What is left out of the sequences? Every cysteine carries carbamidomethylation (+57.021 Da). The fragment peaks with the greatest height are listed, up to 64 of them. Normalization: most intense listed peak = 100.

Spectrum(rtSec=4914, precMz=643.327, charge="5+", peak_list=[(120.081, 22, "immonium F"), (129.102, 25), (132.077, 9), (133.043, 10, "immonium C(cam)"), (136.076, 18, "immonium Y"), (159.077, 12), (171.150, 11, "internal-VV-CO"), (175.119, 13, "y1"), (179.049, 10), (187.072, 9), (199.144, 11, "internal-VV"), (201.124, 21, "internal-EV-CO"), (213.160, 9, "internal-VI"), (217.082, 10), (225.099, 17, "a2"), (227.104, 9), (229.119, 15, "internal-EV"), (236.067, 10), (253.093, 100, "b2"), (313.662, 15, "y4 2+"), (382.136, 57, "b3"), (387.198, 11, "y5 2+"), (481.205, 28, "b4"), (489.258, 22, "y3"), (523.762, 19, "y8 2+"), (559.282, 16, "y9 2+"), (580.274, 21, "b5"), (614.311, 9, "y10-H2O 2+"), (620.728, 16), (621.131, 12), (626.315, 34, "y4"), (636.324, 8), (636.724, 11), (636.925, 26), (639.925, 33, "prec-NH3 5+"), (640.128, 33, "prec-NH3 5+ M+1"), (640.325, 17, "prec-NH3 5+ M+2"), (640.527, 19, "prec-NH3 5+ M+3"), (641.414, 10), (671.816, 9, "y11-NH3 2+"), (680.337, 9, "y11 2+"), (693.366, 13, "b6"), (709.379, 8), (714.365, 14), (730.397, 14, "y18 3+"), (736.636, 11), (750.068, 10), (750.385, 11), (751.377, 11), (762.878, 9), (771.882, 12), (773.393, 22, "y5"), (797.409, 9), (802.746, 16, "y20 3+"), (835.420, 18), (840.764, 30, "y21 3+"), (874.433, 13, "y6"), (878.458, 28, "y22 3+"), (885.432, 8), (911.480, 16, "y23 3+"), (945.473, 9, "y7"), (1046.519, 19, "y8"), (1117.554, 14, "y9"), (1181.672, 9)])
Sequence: DHEVVINCGIVRGLKYNQATATFHQWR
Match probability: 99%
Other contenders: none found
Modified residues: only the fixed ones
Formula: C142H218N44O40S
Calculated mass: 3211.6098 Da
Backbone bonds with an ion: 16 of 26
Residues whose order the peaks leave open: D1-H2, C8-G9, I10-Y16, N17-Q18, Q25-W26

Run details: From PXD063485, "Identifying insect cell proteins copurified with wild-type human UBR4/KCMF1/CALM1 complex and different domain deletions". Biological source: Trichoplusia ni. Recorded for this sample: strain: High Five cells; material: purified recombinant human UBR4/KCMF1/CALM1 complex with copurified insect proteins; extract: HisTrap affinity and size-exclusion purification. The digestion used Asp-N. Acquisition details: instrument Orbitrap Exploris 480, fragmentation HCD.